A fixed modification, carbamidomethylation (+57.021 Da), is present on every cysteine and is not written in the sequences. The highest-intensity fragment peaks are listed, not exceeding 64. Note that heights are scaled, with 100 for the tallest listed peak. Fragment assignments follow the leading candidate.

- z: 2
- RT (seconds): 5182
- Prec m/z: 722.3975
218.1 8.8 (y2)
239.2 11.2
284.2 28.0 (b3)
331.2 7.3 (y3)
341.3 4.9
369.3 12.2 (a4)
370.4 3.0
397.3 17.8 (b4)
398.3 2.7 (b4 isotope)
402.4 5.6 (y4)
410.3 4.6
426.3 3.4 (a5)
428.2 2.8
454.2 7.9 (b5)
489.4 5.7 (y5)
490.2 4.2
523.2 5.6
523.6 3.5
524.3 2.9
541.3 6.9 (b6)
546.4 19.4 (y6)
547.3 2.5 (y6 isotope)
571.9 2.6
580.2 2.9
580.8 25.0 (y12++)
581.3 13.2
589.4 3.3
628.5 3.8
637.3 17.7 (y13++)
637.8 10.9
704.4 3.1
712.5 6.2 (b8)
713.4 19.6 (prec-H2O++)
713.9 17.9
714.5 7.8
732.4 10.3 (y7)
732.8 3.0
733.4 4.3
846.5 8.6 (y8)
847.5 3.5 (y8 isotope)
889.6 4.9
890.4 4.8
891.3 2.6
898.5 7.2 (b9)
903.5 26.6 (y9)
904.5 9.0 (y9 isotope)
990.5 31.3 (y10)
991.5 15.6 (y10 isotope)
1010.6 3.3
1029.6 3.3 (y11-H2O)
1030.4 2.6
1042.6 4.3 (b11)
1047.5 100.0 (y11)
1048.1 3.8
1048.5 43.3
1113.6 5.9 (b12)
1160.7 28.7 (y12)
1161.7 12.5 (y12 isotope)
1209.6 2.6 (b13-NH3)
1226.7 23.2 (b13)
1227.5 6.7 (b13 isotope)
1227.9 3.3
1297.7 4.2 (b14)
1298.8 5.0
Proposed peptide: VAIIGSGNWGSAIAK (high)
Chemical formula: C65H106N18O19
Monoisotopic mass: 1442.7882 Da
Precursor mass error: -5.3 ppm
Share of listed intensity explained: 73%
Bond coverage: 13 of 14
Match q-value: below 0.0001
Neutral mass: 1442.780 Da

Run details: Sample origin: Prymnesium parvum. Sample conditions: strain: 12B1; material: lyophilized cell pellet; extract: tryptic peptides (urea/SDS lysate). Protease: trypsin. Spectra were recorded on Orbitrap Fusion using CID fragmentation. Fragment tolerance: 0.5 m/z.